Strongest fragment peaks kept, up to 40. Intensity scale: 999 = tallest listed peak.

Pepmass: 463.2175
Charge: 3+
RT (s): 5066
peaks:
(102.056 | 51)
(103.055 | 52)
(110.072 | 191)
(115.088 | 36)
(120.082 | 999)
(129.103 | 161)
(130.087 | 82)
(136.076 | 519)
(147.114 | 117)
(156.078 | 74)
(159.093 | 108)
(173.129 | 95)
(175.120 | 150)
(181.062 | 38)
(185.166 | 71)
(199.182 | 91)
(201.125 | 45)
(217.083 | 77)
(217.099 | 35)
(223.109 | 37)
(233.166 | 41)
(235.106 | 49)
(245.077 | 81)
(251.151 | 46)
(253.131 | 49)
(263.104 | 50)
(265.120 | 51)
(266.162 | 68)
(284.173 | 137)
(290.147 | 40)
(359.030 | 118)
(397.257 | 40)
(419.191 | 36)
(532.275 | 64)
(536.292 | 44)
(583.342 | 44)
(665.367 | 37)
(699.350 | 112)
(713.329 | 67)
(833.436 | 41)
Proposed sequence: FDEYSYWIHK, firm, 99%
Modified residues: none | Calculated mass: 1386.6245 Da | Error: +4.5 ppm | From protein: Alpha/beta hydrolase fold-3 domain-containing protein (CAALFM_C200060CA, Q59L46) | Residues: 98-107 | Residues whose order the peaks leave open: F1-D2, E3-Y4, S5-Y6
What each peak is: immonium E (102.056) | immonium H (110.072) | immonium F (120.082) | y1-H2O+ (129.103) | y1-NH3+ (130.087) | immonium Y (136.076) | y1+ (147.114) | immonium W (159.093) | internal DE-CO (217.083) | a2+ (235.106) | internal DE (245.077) | internal IH (251.151) | b2+ (263.104) | y2-H2O+ (266.162) | y2+ (284.173) | y3+ (397.257) | y4+ (583.342) | y6+ (833.436)

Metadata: The specimen is from Candida albicans. Experimental condition: material: isolated mitochondria; extract: FASP trypsin digest. The protein sample was treated with trypsin for digestion. Run on LTQ Orbitrap Elite, fragmented with HCD.